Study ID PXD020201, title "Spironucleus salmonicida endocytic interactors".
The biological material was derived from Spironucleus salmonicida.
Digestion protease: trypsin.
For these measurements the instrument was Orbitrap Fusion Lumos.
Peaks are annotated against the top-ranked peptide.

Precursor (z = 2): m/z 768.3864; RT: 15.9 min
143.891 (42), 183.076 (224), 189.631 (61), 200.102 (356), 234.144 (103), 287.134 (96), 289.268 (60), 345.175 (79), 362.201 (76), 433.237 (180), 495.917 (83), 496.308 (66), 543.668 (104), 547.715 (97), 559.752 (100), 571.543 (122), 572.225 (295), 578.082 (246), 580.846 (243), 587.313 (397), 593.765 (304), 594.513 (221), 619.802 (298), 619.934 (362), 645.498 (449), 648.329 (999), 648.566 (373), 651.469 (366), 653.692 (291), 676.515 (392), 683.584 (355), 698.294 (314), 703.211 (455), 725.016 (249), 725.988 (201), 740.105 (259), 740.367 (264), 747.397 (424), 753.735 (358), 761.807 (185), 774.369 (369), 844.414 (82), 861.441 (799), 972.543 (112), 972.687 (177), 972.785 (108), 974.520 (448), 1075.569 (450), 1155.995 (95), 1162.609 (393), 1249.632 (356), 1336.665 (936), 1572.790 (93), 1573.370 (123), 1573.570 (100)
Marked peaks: 234.144 = y2 +SK, 362.201 = y3 +Q, 433.237 = y4 +A, 648.329 = y6 +SQ, 747.397 = y7 +V, 861.441 = y8 +N, 974.520 = y9 +L, 1075.569 = y10 +T, 1162.609 = y11 +S, 1249.632 = y12 +S, 1336.665 = y13 +S, 200.102 = b2 +AQ, 287.134 = b3 +S, 345.175 = y3-NH3, 844.414 = y8-NH3, 183.076 = b2-NH3
Candidate: AQSSSTLNVSQAQSK 99%
Modified residues: none | Calculated mass: 1534.7587 Da | Error: -0.3 ppm | Matched intensity: 41% | Bonds covered: 11 of 14 | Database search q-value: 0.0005 | Precursor neutral mass: 1534.758 Da | Order not fixed by the main ion series: A1-Q2, S10-Q11, S14-K15